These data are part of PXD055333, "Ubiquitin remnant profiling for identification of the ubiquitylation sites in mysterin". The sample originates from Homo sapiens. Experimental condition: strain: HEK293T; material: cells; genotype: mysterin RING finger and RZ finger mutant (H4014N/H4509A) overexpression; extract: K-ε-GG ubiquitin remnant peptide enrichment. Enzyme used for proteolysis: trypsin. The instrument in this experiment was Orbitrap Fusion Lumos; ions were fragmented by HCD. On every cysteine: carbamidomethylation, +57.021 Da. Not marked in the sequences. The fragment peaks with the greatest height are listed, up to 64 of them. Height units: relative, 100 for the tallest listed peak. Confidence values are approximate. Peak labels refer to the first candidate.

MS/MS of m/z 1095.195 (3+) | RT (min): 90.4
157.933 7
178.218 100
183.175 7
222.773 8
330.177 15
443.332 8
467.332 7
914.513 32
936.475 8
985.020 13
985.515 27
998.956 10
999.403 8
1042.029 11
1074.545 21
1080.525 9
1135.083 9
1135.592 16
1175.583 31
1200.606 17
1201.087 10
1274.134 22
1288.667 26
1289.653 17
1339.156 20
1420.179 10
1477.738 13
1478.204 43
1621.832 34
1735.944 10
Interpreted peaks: 914.51 is y9, 1074.55 is y10, 1175.58 is y11, 1288.67 is y12, 1621.83 is y15, 985.02 is y18(2+), 1042.03 is y19(2+), 1135.08 is y20(2+), 1200.61 is y21(2+), 1274.13 is y22(2+), 1420.18 is y24(2+), 330.18 is b2, 985.52 is y18(2+) M+1, 1135.59 is y20(2+) M+1
Top hit: SK[+114.0429]DYEFMWNPHLGYILTCPSNLGTGLR (prob. 99%)
Modifications: a diglycine remnant of ubiquitin on K2
Elemental formula: C147H219N39O43S2
Monoisotopic mass: 3282.5590 Da
Intensity explained: 50%
Cleavages seen: 12 of 26
Protein: Creatine kinase B-type (CKB, P12277)
Location: 266-292
Taxon: Homo sapiens
Precursor neutral mass: 3282.563 Da